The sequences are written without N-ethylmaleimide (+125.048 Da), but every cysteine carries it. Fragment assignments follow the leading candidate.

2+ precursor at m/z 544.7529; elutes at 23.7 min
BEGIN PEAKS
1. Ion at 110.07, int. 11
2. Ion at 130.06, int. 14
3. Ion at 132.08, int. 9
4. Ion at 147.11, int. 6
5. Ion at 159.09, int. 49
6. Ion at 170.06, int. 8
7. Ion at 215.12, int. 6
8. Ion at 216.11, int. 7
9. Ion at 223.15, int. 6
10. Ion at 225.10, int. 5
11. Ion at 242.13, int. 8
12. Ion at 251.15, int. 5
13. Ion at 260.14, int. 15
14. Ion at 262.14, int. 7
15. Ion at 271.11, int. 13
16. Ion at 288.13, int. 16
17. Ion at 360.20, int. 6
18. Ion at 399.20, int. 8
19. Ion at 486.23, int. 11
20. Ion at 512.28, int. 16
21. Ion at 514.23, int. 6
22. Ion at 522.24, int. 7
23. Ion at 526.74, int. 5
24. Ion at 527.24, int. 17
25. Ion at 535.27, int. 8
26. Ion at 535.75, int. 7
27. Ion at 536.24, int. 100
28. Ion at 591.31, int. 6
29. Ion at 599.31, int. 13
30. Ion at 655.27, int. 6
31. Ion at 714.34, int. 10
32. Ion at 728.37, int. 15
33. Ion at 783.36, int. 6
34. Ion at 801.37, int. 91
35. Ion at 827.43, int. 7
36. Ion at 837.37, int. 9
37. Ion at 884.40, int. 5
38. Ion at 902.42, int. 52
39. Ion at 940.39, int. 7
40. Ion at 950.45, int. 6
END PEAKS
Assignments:
110.07 imm(H)
147.11 y1
159.09 imm(W)
225.10 internal-SH
260.14 a2
262.14 y2
288.13 b2
399.20 y3
486.23 y4
535.75 prec-H2O++
536.24 prec-NH3++
599.31 y5
714.34 y6
783.36 y7-H2O
801.37 y7
884.40 y8-H2O
902.42 y8
Call: WTSDLSHDK [secure]
Molecular formula: C47H69N13O17
Precursor error: -2.0 ppm
Intensity explained: 68%
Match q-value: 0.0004
Measured neutral mass: 1087.491 Da
Stretches of unproven order: none
Probable co-eluting peptide: M(ox)LVHTDVTR, charge 2, m/z 544.28; its peaks: b3 360.20, y5 591.31, y6 728.37, y7 827.43

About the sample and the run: Organisms in this study: Yarrowia lipolytica and Rhodotorula toruloides. Conditions of this sample: strain: IFO0880; material: cells; method: label-free data-dependent acquisition, Orbitrap Fusion Lumos. The proteins had been digested by trypsin. The data were collected using HCD fragmentation.